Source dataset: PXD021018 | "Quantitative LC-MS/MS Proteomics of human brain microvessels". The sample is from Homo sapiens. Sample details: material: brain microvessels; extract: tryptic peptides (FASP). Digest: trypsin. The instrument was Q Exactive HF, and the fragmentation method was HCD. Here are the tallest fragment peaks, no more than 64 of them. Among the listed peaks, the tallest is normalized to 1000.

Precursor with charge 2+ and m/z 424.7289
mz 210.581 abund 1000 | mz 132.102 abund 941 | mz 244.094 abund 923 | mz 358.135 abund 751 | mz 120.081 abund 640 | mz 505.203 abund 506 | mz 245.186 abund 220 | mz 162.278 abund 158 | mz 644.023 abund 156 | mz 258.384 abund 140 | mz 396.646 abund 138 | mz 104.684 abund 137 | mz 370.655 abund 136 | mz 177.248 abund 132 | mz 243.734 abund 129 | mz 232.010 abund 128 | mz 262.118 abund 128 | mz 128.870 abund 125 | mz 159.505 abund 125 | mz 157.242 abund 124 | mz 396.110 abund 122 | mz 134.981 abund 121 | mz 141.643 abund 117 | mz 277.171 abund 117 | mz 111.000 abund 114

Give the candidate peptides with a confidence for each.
{"DQNFVIL": "near certain"}

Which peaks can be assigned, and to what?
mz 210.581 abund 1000 n/a | mz 132.102 abund 941 y1 | mz 244.094 abund 923 b2 | mz 358.135 abund 751 b3 | mz 120.081 abund 640 immonium F | mz 505.203 abund 506 b4 | mz 245.186 abund 220 y2 | mz 162.278 abund 158 n/a | mz 644.023 abund 156 n/a | mz 258.384 abund 140 n/a | mz 396.646 abund 138 n/a | mz 104.684 abund 137 n/a | mz 370.655 abund 136 n/a | mz 177.248 abund 132 n/a | mz 243.734 abund 129 n/a | mz 232.010 abund 128 n/a | mz 262.118 abund 128 int. NF | mz 128.870 abund 125 n/a | mz 159.505 abund 125 n/a | mz 157.242 abund 124 n/a | mz 396.110 abund 122 n/a | mz 134.981 abund 121 n/a | mz 141.643 abund 117 n/a | mz 277.171 abund 117 n/a | mz 111.000 abund 114 n/a